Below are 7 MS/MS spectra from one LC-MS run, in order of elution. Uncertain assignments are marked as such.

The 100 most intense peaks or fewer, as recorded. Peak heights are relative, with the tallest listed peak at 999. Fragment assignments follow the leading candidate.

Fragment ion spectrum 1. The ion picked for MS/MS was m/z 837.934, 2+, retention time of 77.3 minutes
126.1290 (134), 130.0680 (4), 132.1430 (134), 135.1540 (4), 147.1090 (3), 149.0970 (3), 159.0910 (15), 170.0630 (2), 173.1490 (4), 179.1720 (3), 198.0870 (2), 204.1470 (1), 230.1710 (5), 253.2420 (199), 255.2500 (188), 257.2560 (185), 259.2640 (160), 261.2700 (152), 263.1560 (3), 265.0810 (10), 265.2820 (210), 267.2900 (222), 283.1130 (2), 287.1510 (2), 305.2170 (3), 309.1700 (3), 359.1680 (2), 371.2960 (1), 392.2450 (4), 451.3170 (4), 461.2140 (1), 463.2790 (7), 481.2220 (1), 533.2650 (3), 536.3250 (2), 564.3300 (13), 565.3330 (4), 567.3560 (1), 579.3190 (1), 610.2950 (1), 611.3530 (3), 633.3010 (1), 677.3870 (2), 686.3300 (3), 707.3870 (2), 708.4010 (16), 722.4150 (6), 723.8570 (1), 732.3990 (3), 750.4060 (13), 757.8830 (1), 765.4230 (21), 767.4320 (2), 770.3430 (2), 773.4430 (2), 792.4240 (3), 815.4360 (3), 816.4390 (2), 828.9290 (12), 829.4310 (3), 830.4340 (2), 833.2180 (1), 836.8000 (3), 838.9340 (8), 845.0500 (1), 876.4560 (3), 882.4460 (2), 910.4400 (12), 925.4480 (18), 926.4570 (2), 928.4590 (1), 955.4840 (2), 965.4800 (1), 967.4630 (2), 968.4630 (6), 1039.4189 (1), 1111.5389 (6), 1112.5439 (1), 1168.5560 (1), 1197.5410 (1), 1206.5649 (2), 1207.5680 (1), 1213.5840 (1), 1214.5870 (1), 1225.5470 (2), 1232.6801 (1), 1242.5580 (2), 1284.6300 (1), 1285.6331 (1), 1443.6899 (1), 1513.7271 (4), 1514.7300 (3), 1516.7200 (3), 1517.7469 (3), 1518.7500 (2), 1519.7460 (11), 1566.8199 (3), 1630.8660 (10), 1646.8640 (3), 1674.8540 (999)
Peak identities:
y1+	451.3170
y2+	611.3530
y3+	708.4010
y4+	765.4230
y5+	925.4480
y6+	1111.5389
b1+	392.2450
b2+	463.2790
b3+	564.3300
b4+	750.4060
b5+	910.4400
b6+	967.4630
y8-H2O++	633.3010
b4-H2O+	732.3990
a4+	722.4150
a5+	882.4460
prec-H2O++	828.9290
prec+	1674.8540
imm(W)	159.0910
reporter	126.1290
reporter	132.1430
reporter	135.1540
b3+ isotope	565.3330
prec-H2O++ isotope	829.4310
y5+ isotope	926.4570
y6+ isotope	1112.5439
Interpretation: (tmtpro)-SATWC(cam)GPC(cam)K(tmtpro)
Est. probability: 90%
Monoisotopic mass: 1673.8515 Da
Specificity: one end was not made by the enzyme

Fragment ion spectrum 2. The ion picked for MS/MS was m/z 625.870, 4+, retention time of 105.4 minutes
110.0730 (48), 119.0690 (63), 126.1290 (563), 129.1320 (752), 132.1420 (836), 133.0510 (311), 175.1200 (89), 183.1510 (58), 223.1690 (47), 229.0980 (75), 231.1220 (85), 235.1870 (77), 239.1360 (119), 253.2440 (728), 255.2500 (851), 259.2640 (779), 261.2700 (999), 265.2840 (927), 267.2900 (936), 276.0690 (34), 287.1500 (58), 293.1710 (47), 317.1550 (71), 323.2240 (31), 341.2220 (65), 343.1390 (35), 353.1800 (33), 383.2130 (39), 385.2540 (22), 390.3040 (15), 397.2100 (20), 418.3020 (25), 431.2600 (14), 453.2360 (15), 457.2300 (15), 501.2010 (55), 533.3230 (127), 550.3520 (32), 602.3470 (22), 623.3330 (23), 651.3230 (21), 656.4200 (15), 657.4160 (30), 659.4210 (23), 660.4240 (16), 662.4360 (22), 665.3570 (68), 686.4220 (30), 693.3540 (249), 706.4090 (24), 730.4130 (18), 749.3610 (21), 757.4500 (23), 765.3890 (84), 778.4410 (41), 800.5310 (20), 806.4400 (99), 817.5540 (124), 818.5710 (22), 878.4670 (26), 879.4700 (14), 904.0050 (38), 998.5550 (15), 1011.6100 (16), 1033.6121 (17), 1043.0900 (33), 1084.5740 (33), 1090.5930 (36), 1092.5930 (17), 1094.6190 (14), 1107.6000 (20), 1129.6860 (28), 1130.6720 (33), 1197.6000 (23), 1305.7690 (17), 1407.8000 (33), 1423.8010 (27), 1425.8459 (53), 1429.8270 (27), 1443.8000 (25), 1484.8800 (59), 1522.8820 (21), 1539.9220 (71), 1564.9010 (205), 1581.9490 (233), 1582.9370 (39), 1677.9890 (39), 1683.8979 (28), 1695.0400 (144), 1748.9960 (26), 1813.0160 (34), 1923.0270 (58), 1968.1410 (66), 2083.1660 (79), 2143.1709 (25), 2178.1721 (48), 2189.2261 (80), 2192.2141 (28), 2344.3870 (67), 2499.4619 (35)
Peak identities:
y1+	175.1200
y3+	385.2540
y4+	817.5540
y6+	1033.6121
y7+	1130.6720
y10+	1484.8800
y11+	1581.9490
y12+	1695.0400
y14+	1968.1410
y15+	2083.1660
b1+	418.3020
b2+	533.3230
b3+	693.3540
b4+	806.4400
b12+	1683.8979
y4-NH3+	800.5310
y11-NH3+	1564.9010
y12-NH3+	1677.9890
b6-H2O+	998.5550
a1+	390.3040
a3+	665.3570
a4+	778.4410
reporter	126.1290
reporter	129.1320
reporter	132.1420
Interpretation: (tmtpro)-LDC(cam)ILPPTRPTDK(tmtpro)PLR
Est. probability: 99%
Monoisotopic mass: 2499.4492 Da
Specificity: one end was not made by the enzyme

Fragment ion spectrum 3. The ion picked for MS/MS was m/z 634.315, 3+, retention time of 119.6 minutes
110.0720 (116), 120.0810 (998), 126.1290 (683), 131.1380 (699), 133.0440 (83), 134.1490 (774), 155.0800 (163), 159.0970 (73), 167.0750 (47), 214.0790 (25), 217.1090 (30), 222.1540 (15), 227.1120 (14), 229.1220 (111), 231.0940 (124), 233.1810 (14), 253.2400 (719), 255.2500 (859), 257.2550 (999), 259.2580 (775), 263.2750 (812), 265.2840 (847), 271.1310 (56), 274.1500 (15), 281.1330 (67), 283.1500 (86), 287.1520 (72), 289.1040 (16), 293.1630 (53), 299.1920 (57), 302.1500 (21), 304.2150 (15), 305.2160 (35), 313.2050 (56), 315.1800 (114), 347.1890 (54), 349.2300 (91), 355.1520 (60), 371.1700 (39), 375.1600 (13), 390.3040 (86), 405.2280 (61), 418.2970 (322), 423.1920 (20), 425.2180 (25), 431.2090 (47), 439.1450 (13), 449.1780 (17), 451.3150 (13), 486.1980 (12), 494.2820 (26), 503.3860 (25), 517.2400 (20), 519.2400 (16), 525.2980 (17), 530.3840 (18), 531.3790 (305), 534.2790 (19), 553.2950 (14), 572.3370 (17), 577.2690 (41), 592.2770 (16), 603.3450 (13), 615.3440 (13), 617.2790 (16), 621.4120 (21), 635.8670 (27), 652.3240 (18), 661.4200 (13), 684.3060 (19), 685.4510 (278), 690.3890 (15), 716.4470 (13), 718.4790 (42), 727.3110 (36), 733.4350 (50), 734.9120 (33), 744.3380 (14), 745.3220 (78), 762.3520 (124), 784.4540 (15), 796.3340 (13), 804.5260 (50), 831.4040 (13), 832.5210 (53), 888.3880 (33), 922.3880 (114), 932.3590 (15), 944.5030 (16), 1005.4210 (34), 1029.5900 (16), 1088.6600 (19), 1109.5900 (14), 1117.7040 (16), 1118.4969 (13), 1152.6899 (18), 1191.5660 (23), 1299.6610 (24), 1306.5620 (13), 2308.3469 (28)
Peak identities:
y3+	405.2280
y5+	577.2690
y7+	762.3520
y8+	922.3880
b1+	418.2970
b2+	531.3790
b4+	685.4510
b5+	832.5210
y7-H2O+	744.3380
y7-NH3+	745.3220
y9-CH4SO+	1005.4210
y12-CH4SO+	1306.5620
a1+	390.3040
a2+	503.3860
a5+	804.5260
internal PGF	302.1500
imm(F)	120.0810
imm(C(cam))	133.0440
reporter	126.1290
reporter	131.1380
reporter	134.1490
Interpretation: (tmtpro)-IIPGFM(ox)C(cam)QGGDFT(-h2o)R
Est. probability: 80%
Other possibilities: (tmtpro)-IIPGFM(ox)C(cam)QGGD(-h2o)FTR (confidence 5%); something else (confidence 15%)
Positional isomers that this scan does not fully resolve.

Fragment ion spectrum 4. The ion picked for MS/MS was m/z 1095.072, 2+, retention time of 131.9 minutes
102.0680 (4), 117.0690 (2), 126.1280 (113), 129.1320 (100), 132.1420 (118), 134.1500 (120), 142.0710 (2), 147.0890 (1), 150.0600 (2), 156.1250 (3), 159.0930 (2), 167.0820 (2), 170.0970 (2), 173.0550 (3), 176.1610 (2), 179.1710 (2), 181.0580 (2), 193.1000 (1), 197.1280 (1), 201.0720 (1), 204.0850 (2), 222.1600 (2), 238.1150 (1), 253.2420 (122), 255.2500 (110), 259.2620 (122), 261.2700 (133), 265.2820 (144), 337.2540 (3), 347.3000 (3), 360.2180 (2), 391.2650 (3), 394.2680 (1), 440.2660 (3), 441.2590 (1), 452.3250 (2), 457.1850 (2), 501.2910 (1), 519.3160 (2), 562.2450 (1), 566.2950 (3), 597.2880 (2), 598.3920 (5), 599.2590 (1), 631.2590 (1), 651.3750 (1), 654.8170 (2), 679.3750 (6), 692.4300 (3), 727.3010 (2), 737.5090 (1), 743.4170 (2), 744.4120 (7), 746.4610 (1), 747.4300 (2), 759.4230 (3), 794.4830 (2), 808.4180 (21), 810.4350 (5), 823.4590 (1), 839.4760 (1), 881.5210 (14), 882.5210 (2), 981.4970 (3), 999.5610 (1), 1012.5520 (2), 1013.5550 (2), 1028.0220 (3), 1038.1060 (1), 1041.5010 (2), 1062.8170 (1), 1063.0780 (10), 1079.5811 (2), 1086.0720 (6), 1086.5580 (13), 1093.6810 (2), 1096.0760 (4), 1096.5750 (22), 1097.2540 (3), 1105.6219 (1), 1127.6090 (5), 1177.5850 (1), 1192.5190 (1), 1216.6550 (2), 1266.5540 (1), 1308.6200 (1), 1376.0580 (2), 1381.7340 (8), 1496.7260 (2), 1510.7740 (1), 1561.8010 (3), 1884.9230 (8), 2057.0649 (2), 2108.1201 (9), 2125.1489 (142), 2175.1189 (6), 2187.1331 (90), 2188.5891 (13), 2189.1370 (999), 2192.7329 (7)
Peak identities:
y2+	598.3920
y4+	881.5210
y5+	1012.5520
y9+	1381.7340
y10+	1510.7740
b2+	566.2950
b3+	679.3750
b4+	808.4180
b8+	1177.5850
b9+	1308.6200
a1+	391.2650
a3+	651.3750
prec-CH4SO++	1063.0780
prec-H2O++	1086.0720
prec-NH3++	1086.5580
prec+	2189.1370
imm(W)	159.0930
reporter	126.1280
reporter	129.1320
reporter	132.1420
reporter	134.1500
y4+ isotope	882.5210
y5+ isotope	1013.5550
Interpretation: (tmtpro)-NM(ox)LEPSANMPWFK(tmtpro)
Est. probability: 55%
Other possibilities: (tmtpro)-NMLEPSANM(ox)PWFK(tmtpro) (confidence 5%); something else (confidence 40%)
Positional isomers that this scan does not fully resolve.

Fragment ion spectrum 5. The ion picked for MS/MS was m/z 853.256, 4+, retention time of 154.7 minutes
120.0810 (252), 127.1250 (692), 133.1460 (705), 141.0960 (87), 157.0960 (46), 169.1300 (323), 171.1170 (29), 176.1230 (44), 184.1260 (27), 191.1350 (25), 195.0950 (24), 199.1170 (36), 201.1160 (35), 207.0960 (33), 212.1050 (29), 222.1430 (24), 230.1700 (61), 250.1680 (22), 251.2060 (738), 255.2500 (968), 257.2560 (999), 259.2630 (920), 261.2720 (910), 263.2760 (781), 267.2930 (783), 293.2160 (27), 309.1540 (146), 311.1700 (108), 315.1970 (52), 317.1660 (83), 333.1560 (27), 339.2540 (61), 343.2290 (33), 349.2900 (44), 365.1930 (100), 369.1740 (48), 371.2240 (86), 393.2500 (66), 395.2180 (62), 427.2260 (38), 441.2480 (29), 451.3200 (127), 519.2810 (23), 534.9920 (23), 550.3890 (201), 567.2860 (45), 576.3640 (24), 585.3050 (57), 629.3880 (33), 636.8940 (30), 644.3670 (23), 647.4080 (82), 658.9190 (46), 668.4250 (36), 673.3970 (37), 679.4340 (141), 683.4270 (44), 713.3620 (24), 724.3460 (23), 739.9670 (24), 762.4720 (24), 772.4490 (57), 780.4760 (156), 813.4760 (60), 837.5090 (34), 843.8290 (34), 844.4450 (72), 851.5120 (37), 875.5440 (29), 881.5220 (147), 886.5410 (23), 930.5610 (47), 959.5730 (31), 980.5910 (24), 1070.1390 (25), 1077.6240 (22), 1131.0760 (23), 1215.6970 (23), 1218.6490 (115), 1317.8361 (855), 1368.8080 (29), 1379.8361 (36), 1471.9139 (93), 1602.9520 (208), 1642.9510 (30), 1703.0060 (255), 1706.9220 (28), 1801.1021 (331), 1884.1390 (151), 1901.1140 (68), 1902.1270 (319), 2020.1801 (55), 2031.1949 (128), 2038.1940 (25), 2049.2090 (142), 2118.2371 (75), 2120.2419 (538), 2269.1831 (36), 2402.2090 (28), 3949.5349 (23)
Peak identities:
y1+	451.3200
y2+	550.3890
y3+	679.4340
y4+	780.4760
y5+	881.5220
y6+	980.5910
b5+	772.4490
b7+	1317.8361
b9+	1471.9139
b10+	1602.9520
b11++	851.5120
b12+	1801.1021
b13+	1902.1270
b14+	2049.2090
b15+	2120.2419
b18++	1215.6970
y4-H2O+	762.4720
y7-NH3+	1077.6240
b13-H2O+	1884.1390
b14-H2O+	2031.1949
internal PVN	311.1700
internal ET(-h2o)GV	369.1740
internal PGMVVT	585.3050
imm(F)	120.0810
reporter	127.1250
reporter	133.1460
Interpretation: (tmtpro)-VET(-h2o)GVLK(tmtpro)PGMVVTFAPVNVTTEVK(tmtpro)
Est. probability: 65%
Other possibilities: (tmtpro)-VE(-h2o)TGVLK(tmtpro)PGMVVTFAPVNVTTEVK(tmtpro) (confidence 25%)
Positional isomers that this scan does not fully resolve.

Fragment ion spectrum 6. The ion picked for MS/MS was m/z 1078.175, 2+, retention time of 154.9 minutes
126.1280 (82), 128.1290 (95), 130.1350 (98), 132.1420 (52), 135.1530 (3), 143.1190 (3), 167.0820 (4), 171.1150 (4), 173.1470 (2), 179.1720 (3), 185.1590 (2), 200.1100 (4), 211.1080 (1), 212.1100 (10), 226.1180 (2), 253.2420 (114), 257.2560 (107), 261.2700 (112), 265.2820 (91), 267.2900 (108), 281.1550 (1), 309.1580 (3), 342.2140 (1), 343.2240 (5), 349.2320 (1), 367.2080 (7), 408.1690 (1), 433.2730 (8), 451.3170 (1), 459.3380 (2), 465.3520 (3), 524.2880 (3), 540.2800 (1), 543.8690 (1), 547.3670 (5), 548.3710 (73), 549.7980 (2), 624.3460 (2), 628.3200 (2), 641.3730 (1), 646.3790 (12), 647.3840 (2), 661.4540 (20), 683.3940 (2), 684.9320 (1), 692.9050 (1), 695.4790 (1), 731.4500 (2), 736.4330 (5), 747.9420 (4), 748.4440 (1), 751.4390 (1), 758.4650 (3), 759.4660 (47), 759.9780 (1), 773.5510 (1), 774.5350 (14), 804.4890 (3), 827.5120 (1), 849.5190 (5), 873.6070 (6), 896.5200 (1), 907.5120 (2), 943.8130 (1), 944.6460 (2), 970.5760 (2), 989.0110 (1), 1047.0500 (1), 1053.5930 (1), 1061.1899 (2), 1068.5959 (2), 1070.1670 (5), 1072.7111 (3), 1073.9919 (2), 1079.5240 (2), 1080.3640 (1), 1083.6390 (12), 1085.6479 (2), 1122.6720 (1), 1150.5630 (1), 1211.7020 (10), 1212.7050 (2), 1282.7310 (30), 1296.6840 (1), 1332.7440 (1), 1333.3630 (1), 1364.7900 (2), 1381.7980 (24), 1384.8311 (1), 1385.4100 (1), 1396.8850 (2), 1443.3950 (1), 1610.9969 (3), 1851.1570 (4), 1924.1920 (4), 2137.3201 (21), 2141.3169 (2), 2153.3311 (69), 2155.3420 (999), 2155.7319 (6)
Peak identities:
y1+	451.3170
y2+	548.3710
y3+	661.4540
y4+	774.5350
y5+	873.6070
y6+	944.6460
y7+	1072.7111
y10+	1396.8850
b1+	433.2730
b4+	646.3790
b5+	759.4660
b8+	1083.6390
b9+	1211.7020
b10+	1282.7310
b11+	1381.7980
b11-NH3+	1364.7900
prec+	2155.3420
reporter	126.1280
reporter	128.1290
reporter	130.1350
reporter	132.1420
reporter	135.1530
b4+ isotope	647.3840
b9+ isotope	1212.7050
Interpretation: (tmtpro)-QGGVLPNIQAVLLPK(tmtpro)
Est. probability: 90%
Monoisotopic mass: 2154.3386 Da
Specificity: one end was not made by the enzyme

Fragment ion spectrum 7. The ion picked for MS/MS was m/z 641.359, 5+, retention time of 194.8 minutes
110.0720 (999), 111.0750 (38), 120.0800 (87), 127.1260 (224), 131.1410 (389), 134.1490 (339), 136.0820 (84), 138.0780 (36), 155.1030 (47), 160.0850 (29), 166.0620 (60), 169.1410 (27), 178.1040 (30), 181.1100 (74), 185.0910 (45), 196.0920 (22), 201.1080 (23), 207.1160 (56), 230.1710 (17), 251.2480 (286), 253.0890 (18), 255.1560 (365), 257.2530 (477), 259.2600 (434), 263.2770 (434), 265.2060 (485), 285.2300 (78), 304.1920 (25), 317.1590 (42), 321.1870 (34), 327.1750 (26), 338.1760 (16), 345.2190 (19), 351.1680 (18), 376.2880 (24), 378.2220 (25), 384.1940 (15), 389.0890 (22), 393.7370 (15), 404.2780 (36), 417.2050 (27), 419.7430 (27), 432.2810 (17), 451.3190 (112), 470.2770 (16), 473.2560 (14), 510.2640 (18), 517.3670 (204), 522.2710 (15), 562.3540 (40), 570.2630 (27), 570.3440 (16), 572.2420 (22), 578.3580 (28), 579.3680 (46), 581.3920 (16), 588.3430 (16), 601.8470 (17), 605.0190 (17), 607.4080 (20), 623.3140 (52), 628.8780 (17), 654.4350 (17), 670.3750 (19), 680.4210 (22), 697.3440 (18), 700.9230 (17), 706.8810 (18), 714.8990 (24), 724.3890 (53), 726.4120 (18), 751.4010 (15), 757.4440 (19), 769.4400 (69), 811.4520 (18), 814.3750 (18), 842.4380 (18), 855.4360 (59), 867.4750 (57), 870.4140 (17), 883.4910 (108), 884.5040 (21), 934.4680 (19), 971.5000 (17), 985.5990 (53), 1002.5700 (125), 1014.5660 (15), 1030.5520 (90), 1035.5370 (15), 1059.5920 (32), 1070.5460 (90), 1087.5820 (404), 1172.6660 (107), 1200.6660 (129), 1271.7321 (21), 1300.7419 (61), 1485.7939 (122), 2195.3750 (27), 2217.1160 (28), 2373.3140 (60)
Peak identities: no ion series assigned
Interpretation: no peptide assigned

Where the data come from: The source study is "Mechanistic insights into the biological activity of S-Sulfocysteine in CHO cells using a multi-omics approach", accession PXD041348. Sampled organism(s): Cricetulus griseus. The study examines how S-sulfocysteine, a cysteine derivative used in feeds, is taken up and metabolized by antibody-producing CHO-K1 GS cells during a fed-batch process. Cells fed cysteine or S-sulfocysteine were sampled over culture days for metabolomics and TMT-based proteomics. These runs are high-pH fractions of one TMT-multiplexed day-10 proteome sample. Sample details: run type: fraction series; strain: CHO-K1 GS; material: cells; extract: tryptic peptides, high pH reversed-phase fraction; fraction: fraction 4. The sample was digested using trypsin. Instrument = timsTOF Pro.